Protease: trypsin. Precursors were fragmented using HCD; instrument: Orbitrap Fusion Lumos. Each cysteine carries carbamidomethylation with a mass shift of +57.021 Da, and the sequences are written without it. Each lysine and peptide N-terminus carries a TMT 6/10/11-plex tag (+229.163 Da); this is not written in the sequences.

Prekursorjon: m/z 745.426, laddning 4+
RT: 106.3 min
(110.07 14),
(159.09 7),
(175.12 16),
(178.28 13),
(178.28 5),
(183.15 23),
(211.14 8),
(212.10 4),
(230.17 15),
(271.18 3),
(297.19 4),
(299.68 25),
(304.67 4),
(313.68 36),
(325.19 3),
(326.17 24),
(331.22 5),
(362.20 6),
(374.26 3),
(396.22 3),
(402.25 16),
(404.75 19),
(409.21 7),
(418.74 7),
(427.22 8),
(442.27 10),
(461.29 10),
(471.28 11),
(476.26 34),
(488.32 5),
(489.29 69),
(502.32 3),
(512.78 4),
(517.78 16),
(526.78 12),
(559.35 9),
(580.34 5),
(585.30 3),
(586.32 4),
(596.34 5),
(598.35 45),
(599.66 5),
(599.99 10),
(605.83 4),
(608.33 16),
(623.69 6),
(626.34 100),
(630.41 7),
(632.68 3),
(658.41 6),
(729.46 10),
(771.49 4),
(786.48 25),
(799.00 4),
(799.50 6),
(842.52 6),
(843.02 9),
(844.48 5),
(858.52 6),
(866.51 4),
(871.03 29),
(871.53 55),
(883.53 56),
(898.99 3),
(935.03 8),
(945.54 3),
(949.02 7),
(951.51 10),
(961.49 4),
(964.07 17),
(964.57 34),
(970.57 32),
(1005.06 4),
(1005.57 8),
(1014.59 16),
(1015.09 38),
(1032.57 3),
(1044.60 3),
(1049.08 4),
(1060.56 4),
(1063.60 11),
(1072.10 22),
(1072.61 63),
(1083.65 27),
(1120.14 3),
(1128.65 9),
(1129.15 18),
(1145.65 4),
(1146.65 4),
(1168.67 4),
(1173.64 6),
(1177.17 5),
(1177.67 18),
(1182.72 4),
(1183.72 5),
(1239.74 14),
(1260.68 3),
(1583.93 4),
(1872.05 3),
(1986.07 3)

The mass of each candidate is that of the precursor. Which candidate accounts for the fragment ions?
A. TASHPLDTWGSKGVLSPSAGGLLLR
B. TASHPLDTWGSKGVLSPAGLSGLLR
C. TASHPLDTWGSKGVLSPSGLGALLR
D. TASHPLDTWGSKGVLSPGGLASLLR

Answer: D
Count of matched b and y ions: 30 for A, 30 for B, 30 for C and 33 for D.

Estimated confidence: 99%
Labelled peaks:
626.34 → b4
489.29 → b3
883.53 → y9
871.53 → y16++ M+1
598.35 → a4
1015.09 → y18++ M+1
313.68 → b4++
964.57 → y17++ M+1
476.26 → b7++
970.57 → y10
871.03 → y16++
1083.65 → y11
786.48 → y8
326.17 → int. PLD
183.15 → int. PL-CO
1072.10 → y19++
1129.15 → y20++ M+1
964.07 → y17++
1014.59 → y18++
175.12 → y1
517.78 → b8-H2O++
402.25 → b2
608.33 → b4-H2O
230.17 → whole tag
1239.74 → y13
110.07 → immonium H
526.78 → b8++
471.28 → b3-H2O
1063.60 → y19-NH3++
442.27 → y9++
729.46 → y7
599.99 → b13+++ M+1
951.51 → b7
461.29 → a3
843.02 → y15++ M+1
559.35 → y5
1128.65 → y20++
211.14 → int. PL
427.22 → int. PLDT
1005.57 → b15++ M+1
159.09 → immonium W
418.74 → b6++
842.52 → y15++
362.20 → b5++
799.50 → y14++ M+1
331.22 → b1
599.66 → b13+++
1177.17 → y21++
488.32 → y4
1183.72 → y12 M+1
1182.72 → y12
304.67 → b4-H2O++
799.00 → y14++
212.10 → int. PGG
866.51 → y9-NH3
1005.06 → b15++
1168.67 → y21-NH3++
502.32 → int. GSK
396.22 → int. PGGLA
632.68 → b14+++
1120.14 → y20-NH3++
898.99 → b13++
325.19 → int. PGGL
374.26 → a2
271.18 → y2-NH3